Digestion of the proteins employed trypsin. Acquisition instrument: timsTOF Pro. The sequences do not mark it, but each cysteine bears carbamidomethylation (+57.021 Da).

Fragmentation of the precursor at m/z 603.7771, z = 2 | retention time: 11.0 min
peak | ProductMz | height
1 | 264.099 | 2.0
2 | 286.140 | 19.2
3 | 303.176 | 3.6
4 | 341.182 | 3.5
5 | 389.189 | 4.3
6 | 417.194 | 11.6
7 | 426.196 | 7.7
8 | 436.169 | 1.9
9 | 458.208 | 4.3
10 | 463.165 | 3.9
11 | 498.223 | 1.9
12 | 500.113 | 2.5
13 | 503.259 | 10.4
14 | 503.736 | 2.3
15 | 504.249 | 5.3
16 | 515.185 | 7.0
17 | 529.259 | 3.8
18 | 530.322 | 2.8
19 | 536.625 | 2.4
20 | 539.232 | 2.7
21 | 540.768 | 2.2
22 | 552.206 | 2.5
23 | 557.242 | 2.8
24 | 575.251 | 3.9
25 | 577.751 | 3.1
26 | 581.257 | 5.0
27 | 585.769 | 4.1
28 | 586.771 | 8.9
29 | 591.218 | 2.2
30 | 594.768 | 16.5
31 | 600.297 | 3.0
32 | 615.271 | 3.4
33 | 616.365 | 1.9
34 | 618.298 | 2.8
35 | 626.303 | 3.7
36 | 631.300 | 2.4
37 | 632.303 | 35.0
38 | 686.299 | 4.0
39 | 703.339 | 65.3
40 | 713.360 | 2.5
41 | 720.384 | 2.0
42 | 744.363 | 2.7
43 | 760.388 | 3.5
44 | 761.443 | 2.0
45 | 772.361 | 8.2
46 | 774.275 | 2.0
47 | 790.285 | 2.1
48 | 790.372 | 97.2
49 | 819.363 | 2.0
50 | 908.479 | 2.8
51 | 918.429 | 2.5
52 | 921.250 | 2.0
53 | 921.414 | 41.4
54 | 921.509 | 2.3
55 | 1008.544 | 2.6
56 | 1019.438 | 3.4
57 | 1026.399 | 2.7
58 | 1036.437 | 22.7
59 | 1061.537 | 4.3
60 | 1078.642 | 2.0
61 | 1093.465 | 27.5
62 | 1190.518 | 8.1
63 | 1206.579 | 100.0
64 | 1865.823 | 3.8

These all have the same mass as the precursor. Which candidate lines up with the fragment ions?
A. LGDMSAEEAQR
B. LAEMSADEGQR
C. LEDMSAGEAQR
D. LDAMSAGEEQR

Candidate A.

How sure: secure
Assigned peaks:
| m/z | ion |
|---|---|
| 286.140 | b3 |
| 303.176 | y2 |
| 503.259 | y4 |
| 557.242 | b6-H2O |
| 575.251 | b6 |
| 594.768 | prec-H2O++ |
| 615.271 | y5-NH3 |
| 632.303 | y5 |
| 703.339 | y6 |
| 772.361 | y7-H2O |
| 790.372 | y7 |
| 921.414 | y8 |
| 1036.437 | y9 |
| 1093.465 | y10 |